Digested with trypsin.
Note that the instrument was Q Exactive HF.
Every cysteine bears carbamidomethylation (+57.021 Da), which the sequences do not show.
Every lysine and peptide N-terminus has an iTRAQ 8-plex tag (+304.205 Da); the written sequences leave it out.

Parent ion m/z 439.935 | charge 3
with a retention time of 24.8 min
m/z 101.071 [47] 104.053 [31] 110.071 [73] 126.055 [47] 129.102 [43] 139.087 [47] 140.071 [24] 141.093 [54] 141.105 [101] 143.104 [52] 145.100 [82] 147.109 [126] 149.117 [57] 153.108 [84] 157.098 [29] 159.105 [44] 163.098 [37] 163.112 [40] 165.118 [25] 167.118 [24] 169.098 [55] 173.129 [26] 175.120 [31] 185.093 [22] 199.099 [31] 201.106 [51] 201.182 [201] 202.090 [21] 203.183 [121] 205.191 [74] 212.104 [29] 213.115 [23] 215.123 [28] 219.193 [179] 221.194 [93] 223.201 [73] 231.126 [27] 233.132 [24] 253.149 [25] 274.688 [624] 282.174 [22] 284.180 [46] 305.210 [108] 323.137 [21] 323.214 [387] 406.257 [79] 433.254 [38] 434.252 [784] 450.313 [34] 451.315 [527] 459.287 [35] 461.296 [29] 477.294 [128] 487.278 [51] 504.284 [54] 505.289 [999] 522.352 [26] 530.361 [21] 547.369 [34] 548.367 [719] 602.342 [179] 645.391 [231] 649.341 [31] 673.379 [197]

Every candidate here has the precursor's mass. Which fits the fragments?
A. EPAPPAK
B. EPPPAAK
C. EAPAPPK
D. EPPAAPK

Answer: C
Matched b and y ions by option: 4 for A, 3 for B, 8 for C and 4 for D.

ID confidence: 99%
Peak identities:
- internal AP, 169.098
- y(2)^2, 274.688
- cleaved tag, 305.210
- y(3)^2, 323.214
- a(1), 406.257
- b(1), 434.252
- y(1), 451.315
- a(2), 477.294
- b(2)-H2O, 487.278
- b(2), 505.289
- y(2)-H2O, 530.361
- y(2), 548.367
- b(3), 602.342
- b(4), 673.379